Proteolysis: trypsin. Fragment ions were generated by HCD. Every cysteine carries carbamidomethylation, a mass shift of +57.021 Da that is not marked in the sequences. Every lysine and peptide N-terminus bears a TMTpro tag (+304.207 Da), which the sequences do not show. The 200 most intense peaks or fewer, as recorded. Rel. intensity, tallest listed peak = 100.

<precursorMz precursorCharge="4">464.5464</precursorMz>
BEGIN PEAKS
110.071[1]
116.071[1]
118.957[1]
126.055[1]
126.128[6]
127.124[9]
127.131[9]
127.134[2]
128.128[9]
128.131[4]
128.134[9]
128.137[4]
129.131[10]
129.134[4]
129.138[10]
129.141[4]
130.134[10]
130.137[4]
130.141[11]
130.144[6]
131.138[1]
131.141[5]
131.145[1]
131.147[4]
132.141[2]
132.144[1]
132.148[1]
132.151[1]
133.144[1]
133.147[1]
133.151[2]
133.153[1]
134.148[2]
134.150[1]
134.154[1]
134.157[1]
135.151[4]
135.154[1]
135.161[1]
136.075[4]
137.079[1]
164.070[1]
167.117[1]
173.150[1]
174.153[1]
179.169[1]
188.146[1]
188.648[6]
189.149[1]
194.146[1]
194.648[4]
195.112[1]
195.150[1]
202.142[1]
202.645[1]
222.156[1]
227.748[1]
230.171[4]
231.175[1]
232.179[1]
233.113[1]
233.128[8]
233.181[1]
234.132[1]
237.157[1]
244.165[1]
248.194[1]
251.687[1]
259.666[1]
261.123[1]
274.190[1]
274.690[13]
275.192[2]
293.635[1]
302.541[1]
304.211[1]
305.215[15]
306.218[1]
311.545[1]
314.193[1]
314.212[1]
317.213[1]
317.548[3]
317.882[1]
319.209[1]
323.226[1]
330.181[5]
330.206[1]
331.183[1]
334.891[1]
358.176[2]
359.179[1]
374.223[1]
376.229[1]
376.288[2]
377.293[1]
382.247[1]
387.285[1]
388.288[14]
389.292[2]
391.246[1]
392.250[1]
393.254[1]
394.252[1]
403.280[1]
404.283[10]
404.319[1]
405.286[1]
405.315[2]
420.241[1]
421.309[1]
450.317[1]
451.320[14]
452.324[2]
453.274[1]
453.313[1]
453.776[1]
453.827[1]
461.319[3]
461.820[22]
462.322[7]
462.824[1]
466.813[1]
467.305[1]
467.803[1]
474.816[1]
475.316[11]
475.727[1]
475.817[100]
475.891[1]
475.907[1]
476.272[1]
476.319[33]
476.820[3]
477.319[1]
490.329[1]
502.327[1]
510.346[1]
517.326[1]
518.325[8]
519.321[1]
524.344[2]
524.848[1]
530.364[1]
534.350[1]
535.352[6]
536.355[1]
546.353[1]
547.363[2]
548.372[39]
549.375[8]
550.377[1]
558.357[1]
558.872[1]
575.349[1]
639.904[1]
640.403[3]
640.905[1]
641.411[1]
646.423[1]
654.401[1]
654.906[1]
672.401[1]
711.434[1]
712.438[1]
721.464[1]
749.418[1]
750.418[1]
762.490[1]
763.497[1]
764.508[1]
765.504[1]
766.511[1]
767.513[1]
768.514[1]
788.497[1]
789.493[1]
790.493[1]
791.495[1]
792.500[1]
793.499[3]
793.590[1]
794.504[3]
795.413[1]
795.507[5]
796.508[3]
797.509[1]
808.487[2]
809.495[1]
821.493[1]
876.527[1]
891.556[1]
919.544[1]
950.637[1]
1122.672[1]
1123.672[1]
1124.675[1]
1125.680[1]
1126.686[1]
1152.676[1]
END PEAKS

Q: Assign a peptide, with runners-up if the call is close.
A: VNKPPYPK (near certain, 99%)

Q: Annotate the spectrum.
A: reporter = 126.128, reporter = 127.124, reporter = 127.131, reporter = 127.134, reporter = 128.128, reporter = 128.131, reporter = 128.134, reporter = 128.137, reporter = 129.131, reporter = 129.134, reporter = 129.138, reporter = 129.141, reporter = 130.134, reporter = 130.137, reporter = 130.141, reporter = 130.144, reporter = 131.138, reporter = 131.141, reporter = 131.145, reporter = 131.147, reporter = 132.141, reporter = 132.144, reporter = 132.148, reporter = 132.151, reporter = 133.144, reporter = 133.147, reporter = 133.151, reporter = 133.153, reporter = 134.148, reporter = 134.150, reporter = 134.154, reporter = 134.157, reporter = 135.151, reporter = 135.154, reporter = 135.161, Imm-Y = 136.075, Imm-Y isotope = 137.079, internal PP-CO = 167.117, internal PP = 195.112, internal PY-CO = 233.128, internal PY-CO isotope = 234.132, internal PY = 261.123, y2 2+ = 274.690, y2 2+ isotope = 275.192, cleaved tag = 305.215, cleaved tag isotope = 306.218, internal PPY = 358.176, internal PPY isotope = 359.179, a1 = 376.288, a1 isotope = 377.293, b1 = 404.283, b1 isotope = 405.286, y1 = 451.320, y1 isotope = 452.324, y5 2+ = 453.274, y5 2+ isotope = 453.776, b3-H2O 2+ = 466.813, b3-NH3 2+ = 467.305, b3-NH3 2+ isotope = 467.803, b3 2+ = 475.817, a2 = 490.329, b2 = 518.325, b4 2+ = 524.344, b4 2+ isotope = 524.848, y2-H2O = 530.364, y2 = 548.372, y2 isotope = 549.375, y2 2nd isotope = 550.377, b6 2+ = 654.401, b6 2+ isotope = 654.906, y3 = 711.434, y3 isotope = 712.438, y4 = 808.487, y4 isotope = 809.495

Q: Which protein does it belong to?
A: Plastin-2 (LCP1, P13796), residues 442 to 449; it is shared, with other genes numbering 1.

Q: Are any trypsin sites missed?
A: Missed cleavages: none.

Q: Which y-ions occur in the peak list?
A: y1, y2, y3, y4 and y5.